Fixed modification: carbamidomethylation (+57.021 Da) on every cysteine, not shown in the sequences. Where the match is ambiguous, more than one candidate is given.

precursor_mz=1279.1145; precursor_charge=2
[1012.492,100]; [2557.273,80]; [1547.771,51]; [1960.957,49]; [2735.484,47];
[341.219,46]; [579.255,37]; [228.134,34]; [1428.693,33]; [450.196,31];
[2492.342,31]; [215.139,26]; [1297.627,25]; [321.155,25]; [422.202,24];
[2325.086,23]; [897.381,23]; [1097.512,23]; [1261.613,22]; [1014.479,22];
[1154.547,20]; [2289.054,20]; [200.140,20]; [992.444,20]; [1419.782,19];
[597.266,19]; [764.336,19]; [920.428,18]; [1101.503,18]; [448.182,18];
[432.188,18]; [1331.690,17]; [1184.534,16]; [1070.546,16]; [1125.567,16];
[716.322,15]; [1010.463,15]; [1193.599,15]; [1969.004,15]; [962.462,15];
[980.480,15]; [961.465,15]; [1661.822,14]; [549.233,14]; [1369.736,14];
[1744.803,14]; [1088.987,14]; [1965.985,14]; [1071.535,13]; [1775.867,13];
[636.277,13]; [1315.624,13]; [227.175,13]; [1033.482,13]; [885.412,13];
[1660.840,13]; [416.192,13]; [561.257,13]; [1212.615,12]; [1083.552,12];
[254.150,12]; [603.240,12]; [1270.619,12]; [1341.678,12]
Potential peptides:
1) GAGYTFGQDISETFNHTNGLTLIT: 90%
Elemental formula: C113H169N29O39
Explained intensity: 35%
Neutral mass: 2556.214 Da
Residues the ladder does not order: G1-T5, G7-Q8, T13-L22, I23-T24
Ions assigned: 1547.771 is y(14), 1960.957 is y(18), 579.255 is b(6)-H2O, 450.196 is b(5), 215.139 is y(2)-H2O, 422.202 is a(5), 2325.086 is b(22), 897.381 is b(9), 1097.512 is b(11), 1154.547 is b(22)-NH3^2, 992.444 is b(10)-H2O, 597.266 is b(6), 764.336 is b(8)-H2O, 448.182 is int FGQD, 432.188 is b(5)-H2O, 1331.690 is y(12), 1010.463 is b(10), 1775.867 is y(16), 636.277 is b(7)-H2O, 1660.840 is y(15), 1212.615 is y(11)-H2O, 1270.619 is parent-NH3^2

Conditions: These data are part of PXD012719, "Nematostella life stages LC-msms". The sample comes from Nematostella vectensis. enzyme=trypsin. Instrument for these spectra: Q Exactive. Fragment peaks have been charge-reduced to 1+ wherever their charge could be determined.